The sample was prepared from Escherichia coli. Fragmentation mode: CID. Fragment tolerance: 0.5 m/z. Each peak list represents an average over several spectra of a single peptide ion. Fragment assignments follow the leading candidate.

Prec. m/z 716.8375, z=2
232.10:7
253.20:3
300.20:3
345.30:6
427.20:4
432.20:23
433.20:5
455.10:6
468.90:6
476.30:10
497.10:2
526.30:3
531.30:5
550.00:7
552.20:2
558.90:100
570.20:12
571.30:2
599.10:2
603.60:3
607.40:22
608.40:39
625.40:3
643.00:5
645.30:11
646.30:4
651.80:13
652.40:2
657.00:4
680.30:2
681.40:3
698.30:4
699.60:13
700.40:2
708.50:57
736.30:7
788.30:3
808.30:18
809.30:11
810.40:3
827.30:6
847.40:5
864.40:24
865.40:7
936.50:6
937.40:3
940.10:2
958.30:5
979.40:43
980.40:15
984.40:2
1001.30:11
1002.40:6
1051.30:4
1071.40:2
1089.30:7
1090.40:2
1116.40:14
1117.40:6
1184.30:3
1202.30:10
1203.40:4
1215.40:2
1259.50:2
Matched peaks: 432.20 [y3]; 531.30 [y4]; 645.30 [y5]; 808.30 [y6]; 936.50 [y7]; 526.30 [y8^2]; 681.40 [y10^2]; 497.10 [b4]; 625.40 [b5]; 788.30 [b6]; 1001.30 [b8]; 607.40 [b5-18]; 984.40 [b8-17]; 433.20 [y3 iso1]; 646.30 [y5 iso1]; 809.30 [y6 iso1]; 937.40 [y7 iso1]; 1002.40 [b8 iso1]
Candidate: AFYDKYNVPC[+57.0215]R
Confidence: 0.99
Modifications: carbamidomethylation on C10 | Elemental formula: C65H93N17O18S | Theoretical neutral mass: 1431.6605 Da | Bond coverage: 7 of 10 | Protein: Lipid-A-disaccharide synthase (lpxB, P10441) | Location: 152-162 | Protein's organism: Escherichia coli